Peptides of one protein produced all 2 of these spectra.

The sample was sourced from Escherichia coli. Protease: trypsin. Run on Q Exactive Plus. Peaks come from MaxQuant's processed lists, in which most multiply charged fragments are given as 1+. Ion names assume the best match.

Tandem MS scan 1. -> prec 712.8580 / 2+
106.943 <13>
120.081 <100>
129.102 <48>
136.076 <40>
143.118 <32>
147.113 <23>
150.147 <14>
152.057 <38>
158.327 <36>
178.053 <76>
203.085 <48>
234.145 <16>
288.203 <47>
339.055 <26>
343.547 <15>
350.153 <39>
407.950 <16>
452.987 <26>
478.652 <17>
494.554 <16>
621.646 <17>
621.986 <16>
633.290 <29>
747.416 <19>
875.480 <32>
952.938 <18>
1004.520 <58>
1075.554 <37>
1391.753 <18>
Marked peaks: y1 +K at 147.113, y2 +S at 234.145, y7 at 747.416, y8 +Q at 875.480, y9 +E at 1004.520, y10 +A at 1075.554, b2 +MA at 203.085, b3 +F at 350.153, y1-H2O at 129.102, immonium F at 120.081
ID: MAFAEQGITELSK
Estimated probability: 99%

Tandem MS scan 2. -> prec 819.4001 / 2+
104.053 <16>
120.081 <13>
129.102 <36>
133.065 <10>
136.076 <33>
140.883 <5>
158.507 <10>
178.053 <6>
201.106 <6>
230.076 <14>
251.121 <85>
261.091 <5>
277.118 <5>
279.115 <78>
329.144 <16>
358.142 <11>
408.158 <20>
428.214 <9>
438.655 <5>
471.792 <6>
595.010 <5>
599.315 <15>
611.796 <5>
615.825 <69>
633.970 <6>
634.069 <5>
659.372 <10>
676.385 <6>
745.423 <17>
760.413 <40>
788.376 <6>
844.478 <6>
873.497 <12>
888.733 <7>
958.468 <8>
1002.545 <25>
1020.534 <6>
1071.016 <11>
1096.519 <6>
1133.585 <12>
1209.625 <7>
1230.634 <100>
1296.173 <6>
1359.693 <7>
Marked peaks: y6 at 659.372, y7 +T at 760.413, y8 +L at 873.497, y9 +E at 1002.545, y10 +M at 1133.585, y11 +P at 1230.634, y11^2+ at 615.825, y12 +E at 1359.693, b2 +MF at 279.115, b3 +E at 408.158, y1-H2O at 129.102, a2 at 251.121, internal ND at 230.076, internal ME at 261.091, internal FE at 277.118, internal EPM at 358.142, immonium M at 104.053, immonium F at 120.081
ID: MFEPMELTNDAVIK
Estimated probability: 99%

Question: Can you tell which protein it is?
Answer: Cell division protein FtsZ (ftsZ, P0A9A8).

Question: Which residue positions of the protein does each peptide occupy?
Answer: MFEPMELTNDAVIK (1-14), MAFAEQGITELSK (143-155).

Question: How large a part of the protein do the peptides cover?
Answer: Sequence coverage: 27/383 residues, 7%.